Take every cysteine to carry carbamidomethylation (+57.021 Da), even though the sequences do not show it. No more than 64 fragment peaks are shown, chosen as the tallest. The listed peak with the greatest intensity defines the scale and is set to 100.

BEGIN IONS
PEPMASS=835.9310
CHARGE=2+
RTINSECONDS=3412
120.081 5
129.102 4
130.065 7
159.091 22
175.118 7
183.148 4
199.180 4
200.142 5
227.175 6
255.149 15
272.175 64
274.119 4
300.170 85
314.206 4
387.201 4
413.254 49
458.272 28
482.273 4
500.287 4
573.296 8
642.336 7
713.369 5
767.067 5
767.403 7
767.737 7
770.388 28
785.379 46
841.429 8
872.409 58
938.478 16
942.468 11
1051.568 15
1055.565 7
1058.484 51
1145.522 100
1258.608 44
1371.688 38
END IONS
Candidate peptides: {"WLLLSWSPDDSPVR": "secure, 98%"}
Modifications: none | Chemical formula: C78H115N19O22 | Calculated mass: 1669.8464 Da | Share of listed intensity explained: 80% | Protein's organism: Nezara viridula | Observed mass: 1669.847 Da | Stretches of unproven order: W1-L2, P8-D9, S11-V13
Fragment annotation: 1145.522 [y10] | 300.170 [b2] | 272.175 [a2] | 872.409 [y8] | 1058.484 [y9] | 413.254 [b3] | 785.379 [y7] | 1258.608 [y11] | 1371.688 [y12] | 458.272 [y4] | 159.091 [immonium W] | 573.296 [y5] | 175.118 [y1] | 227.175 [int(LL)] | 314.206 [int(LLS)] | 500.287 [int(LLSW)] | 387.201 [int(LSW)] | 199.180 [int(LL-CO)] | 274.119 [int(SW)]

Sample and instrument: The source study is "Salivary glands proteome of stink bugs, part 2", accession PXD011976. Source organism: Nezara viridula. Recorded for this sample: material: salivary glands; sex and stage: mature female; extract: soluble protein extract, trypsin digest. Digestion: trypsin. Acquisition instrument: Q Exactive Plus.